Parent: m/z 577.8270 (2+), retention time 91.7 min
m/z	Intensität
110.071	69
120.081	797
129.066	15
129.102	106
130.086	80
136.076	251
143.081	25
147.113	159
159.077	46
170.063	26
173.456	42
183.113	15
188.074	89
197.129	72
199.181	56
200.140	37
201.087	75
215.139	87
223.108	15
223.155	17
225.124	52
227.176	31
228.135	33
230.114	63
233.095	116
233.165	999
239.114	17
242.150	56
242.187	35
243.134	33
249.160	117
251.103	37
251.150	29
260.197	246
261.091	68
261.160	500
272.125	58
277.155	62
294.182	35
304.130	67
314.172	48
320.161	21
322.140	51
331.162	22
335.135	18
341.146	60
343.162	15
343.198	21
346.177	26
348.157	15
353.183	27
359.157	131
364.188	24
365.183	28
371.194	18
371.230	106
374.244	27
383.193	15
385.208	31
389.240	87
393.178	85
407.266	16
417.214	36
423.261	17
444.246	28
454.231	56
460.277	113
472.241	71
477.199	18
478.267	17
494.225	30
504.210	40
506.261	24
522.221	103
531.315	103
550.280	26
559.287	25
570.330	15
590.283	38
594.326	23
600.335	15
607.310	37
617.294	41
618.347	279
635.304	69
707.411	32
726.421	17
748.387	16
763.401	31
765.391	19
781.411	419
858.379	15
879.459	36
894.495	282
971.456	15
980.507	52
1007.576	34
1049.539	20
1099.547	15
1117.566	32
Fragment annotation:
147.113	y1 +K
260.197	y2 +L
389.240	y3 +E
460.277	y4 +A
531.315	y5 +A
618.347	y6 +S
781.411	y7 +Y
894.495	y8 +I
1007.576	y9 +L
261.160	b2 +FL
374.244	b3 +I
129.102	y1-H2O
130.086	y1-NH3
242.187	y2-H2O
371.230	y3-H2O
600.335	y6-H2O
763.401	y7-H2O
233.165	a2
143.081	internal AA
159.077	internal SA
199.181	internal LI-CO
201.087	internal AE
215.139	internal EL-CO
223.108	internal YS-CO
225.124	internal EL-H2O
227.176	internal LI
230.114	internal SAA
243.134	internal EL
249.160	internal IY-CO
251.103	internal YS
272.125	internal AAE
277.155	internal IY
304.130	internal YSA-H2O
314.172	internal AEL
322.140	internal YSA
346.177	internal IYS-H2O
359.157	internal SAAE
364.188	internal IYS
385.208	internal AAEL
393.178	internal YSAA
120.081	immonium F
136.076	immonium Y
Possible sequences: {"FLIYSAAELK": "confident"}
Elemental formula: C56H87N11O15 | Calculated mass: 1153.6383 Da | Precursor error: +1.0 ppm | Bonds covered: 9 of 9 | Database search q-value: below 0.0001 | Source protein: Rubredoxin (bcd, D5RDA0) | Residues: 297-306 | Protein's organism: Fusobacterium nucleatum | Precursor neutral mass: 1153.639 Da | Order not shown by the fragments: none
Another precursor seems to contribute: MELQLHTGDIGNYLK (3+, m/z 577.96): b2 261.091, y3 423.261, y5 594.326, y6 707.411, y8 879.459, y9 980.507, y10 1117.566

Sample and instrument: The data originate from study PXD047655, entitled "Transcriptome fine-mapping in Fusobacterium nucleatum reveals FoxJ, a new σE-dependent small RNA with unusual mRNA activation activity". Sample: Fusobacterium nucleatum subsp. nucleatum ATCC 23726. Recorded for this sample: strain: ATCC 23726; material: cells; genome: NZ_CP028109.1. Enzyme used for proteolysis: trypsin. Precursors were fragmented using HCD; instrument: Orbitrap Fusion.